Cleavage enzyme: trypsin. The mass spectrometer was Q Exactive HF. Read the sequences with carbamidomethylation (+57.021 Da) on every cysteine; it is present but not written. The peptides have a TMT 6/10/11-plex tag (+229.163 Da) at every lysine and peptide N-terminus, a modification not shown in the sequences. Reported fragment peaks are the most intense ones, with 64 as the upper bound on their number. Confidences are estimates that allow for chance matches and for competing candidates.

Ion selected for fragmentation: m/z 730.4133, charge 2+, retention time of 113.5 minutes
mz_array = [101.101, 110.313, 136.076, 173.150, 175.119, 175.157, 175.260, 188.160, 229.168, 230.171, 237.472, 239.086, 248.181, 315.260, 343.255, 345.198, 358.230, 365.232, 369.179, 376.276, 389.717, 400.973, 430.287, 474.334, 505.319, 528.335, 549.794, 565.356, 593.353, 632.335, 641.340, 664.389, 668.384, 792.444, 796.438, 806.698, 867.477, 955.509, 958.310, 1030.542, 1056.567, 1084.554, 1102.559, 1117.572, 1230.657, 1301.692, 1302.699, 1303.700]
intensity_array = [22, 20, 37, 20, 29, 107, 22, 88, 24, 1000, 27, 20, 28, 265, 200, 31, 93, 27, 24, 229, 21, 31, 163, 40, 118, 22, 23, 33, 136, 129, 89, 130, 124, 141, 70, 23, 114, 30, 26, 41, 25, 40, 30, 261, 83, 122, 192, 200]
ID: ISYAQYEK (prob. 99%)
Modifications: only the fixed ones
Formula: C62[13C]8H108N12[15N]2O19
Theoretical neutral mass: 1458.8124 Da
Mass error: -0.3 ppm
Matched intensity: 66%
Precursor neutral mass: 1458.812 Da
Order not shown by the fragments: none
Annotated peaks: 136.076 [imm. Y] | 230.171 [tag ion] | 315.260 [a1] | 343.255 [b1] | 376.276 [y1] | 389.717 [y4-H2O^2] | 430.287 [b2] | 505.319 [y2] | 565.356 [a3] | 593.353 [b3] | 664.389 [b4] | 668.384 [y3] | 792.444 [b5] | 796.438 [y4] | 867.477 [y5] | 955.509 [b6] | 1030.542 [y6] | 1084.554 [b7] | 1117.572 [y7]